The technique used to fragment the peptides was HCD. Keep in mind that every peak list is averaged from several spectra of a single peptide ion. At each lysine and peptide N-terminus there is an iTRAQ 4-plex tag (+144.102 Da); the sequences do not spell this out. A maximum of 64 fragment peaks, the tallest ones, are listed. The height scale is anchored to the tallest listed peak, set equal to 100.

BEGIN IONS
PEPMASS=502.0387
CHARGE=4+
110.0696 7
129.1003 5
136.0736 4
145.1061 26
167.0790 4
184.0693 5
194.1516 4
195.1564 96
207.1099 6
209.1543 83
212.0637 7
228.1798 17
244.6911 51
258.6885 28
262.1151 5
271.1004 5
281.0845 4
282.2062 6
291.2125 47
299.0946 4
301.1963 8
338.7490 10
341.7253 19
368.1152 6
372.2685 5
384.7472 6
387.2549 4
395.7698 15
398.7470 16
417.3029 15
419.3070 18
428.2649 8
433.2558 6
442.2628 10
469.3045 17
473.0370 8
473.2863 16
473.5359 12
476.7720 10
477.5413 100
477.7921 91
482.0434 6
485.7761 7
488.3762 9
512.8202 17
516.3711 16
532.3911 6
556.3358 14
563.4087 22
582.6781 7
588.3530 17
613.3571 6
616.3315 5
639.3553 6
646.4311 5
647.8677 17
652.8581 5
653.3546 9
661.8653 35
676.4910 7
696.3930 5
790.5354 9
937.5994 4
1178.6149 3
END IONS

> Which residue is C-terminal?
K, lysine.

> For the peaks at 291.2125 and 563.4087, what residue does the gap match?
The gap is 272.1962, which matches lysine (K) with an iTRAQ 4-plex tag, residue mass 272.1970.

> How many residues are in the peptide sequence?
12 residues in total.

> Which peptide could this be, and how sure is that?
KVPS(ph)NSSFNIKK
Confidence: confident
Other candidates: none

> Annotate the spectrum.
* 291.2125 = y1
* 563.4087 = y2
* 282.2062 = y2^2
* 676.4910 = y3
* 338.7490 = y3^2
* 790.5354 = y4
* 395.7698 = y4^2
* 937.5994 = y5
* 469.3045 = y5^2
* 512.8202 = y6^2
* 556.3358 = y7^2
* 613.3571 = y8^2
* 417.3029 = b1
* 209.1543 = b1^2
* 516.3711 = b2
* 258.6885 = b2^2
* 387.2549 = y4-NH3^2
* 647.8677 = y9-H3PO4^2
* 696.3930 = y10-H3PO4^2
* 341.7253 = b4-H3PO4^2
* 398.7470 = b5-H3PO4^2
* 442.2628 = b6-H3PO4^2
* 485.7761 = b7-H3PO4^2
* 616.3315 = b9-H3PO4^2
* 488.3762 = a2
* 477.5413 = parent-H3PO4^4
* 262.1151 = int. FN
* 145.1061 = whole tag
* 477.7921 = parent-H3PO4^4 iso1

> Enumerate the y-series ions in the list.
y1, y2, y3, y4, y5, y6, y7 and y8.

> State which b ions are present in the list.
b1 and b2.